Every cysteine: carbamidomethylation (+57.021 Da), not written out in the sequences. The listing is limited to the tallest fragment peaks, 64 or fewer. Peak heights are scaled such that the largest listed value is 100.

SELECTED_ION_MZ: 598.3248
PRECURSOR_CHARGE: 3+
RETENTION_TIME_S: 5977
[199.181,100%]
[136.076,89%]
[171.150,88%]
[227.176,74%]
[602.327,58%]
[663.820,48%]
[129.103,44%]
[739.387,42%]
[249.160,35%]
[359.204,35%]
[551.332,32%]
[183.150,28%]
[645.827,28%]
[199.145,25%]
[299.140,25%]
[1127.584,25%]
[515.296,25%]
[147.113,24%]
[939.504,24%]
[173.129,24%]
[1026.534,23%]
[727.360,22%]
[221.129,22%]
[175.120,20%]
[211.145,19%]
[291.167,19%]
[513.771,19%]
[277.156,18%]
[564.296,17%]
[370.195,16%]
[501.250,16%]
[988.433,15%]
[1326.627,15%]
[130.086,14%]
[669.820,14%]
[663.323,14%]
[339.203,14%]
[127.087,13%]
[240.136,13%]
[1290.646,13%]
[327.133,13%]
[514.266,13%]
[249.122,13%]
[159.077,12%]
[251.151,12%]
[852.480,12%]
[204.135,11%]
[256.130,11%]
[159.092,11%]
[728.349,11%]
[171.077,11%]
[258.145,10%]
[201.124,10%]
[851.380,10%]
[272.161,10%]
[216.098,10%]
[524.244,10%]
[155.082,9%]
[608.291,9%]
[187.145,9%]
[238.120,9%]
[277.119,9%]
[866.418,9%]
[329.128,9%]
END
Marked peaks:
175.120 → y1 +R
359.204 → y3 +PS
515.296 → y5 +GV
602.327 → y6 +S
739.387 → y7 +H
370.195 → y7++
939.504 → y9 +SL
1026.534 → y10 +S
513.771 → y10++
1127.584 → y11 +T
564.296 → y11++
1290.646 → y12 +Y
645.827 → y12++
727.360 → y13++ +Y
227.176 → b2 +LL
221.129 → y4-NH3++
199.181 → a2
173.129 → int. SL-CO
201.124 → int. SL
249.160 → int. IY-CO
251.151 → int. LH
277.156 → int. IY
299.140 → int. YY-CO
327.133 → int. YY
136.076 → imm Y
Best match: LLIYYTSSLHSGVPSR
Est. probability: 99%
Elemental formula: C82H129N21O24 | Calculated mass: 1791.9519 Da | Share of listed intensity explained: 54% | Backbone bonds with an ion: 11 of 15

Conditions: Proteolytic enzyme: trypsin. Mass spectrometer Q Exactive HF, fragmentation HCD.